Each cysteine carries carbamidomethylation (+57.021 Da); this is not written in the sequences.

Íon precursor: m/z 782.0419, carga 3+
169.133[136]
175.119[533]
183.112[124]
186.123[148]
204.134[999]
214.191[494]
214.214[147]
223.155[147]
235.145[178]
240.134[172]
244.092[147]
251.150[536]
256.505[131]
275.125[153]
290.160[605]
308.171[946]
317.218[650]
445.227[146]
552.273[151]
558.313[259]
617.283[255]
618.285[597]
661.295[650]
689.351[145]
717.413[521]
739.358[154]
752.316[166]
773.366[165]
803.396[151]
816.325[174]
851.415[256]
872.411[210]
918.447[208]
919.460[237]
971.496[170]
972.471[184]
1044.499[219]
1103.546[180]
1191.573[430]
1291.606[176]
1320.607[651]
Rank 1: GIHHLMNSVNM(ox)DKDQYQLGK (0.90)
Formula: C99H158N30O32S2
Theoretical neutral mass: 2343.1100 Da
Intensity explained: 49%
Bond coverage: 9 of 19
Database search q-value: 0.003
Protein match: Uncharacterized protein (DPMN_114026, A0A9D4KJ51)
Protein positions: 630-649
Organism: Dreissena polymorpha
Measured neutral mass: 2343.104 Da
Stretches of unproven order: G1-H3, S8-N10, M11-K13, D14-Q17, G19-K20
Annotated peaks:
  204.13 y2+
  317.22 y3+
  851.42 y7+
  308.17 b3+
  445.23 b4+
  558.31 b5+
  689.35 b6+
  803.40 b7+
  1103.55 b10+
  552.27 b10++
  186.12 y2-H2O+
  290.16 b3-H2O+
  872.41 b8-H2O+
  972.47 b9-NH3+
  617.28 b11-NH3++
  223.16 internal-IH-CO
  244.09 internal-DQ
  251.15 internal-IH
  275.13 internal-HH

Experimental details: Derived from Dreissena polymorpha. The proteins had been digested by trypsin. Acquisition instrument: Q Exactive.